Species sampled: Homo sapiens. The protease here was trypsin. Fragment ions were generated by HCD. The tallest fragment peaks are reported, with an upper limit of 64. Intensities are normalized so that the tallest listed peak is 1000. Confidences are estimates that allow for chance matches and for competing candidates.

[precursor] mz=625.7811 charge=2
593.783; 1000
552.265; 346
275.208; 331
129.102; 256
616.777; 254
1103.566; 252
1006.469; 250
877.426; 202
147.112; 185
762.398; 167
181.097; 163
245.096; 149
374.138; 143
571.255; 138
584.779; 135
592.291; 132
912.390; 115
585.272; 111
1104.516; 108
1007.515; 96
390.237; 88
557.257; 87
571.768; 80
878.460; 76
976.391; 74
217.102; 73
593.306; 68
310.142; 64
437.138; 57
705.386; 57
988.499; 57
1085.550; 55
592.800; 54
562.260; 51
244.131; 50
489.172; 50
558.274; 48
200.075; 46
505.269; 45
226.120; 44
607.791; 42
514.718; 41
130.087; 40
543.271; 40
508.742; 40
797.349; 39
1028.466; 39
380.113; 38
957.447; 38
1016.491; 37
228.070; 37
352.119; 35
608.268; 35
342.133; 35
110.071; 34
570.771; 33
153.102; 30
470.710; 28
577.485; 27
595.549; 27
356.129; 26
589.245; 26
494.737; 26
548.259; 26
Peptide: M(ox)PEDGLSDDKK (confidence 0.99)
PTMs: oxidation on M1 | Cleavages seen: 10 of 10 | Residues whose order the peaks leave open: none
Labelled peaks: 147.112 y1 +K; 275.208 y2 +K; 390.237 y3 +D; 505.269 y4 +D; 592.291 y5 +S; 705.386 y6 +L; 762.398 y7 +G; 877.426 y8 +D; 1006.469 y9 +E; 552.265 y10^2 +P; 245.096 b2 +M(ox)P; 374.138 b3 +E; 489.172 b4 +D; 129.102 y1-18; 130.087 y1-17; 494.737 y9-18^2; 181.097 b2-64; 310.142 b3-64; 356.129 b3-18; 217.102 a2; 593.783 precursor-64^2; 616.777 precursor-18^2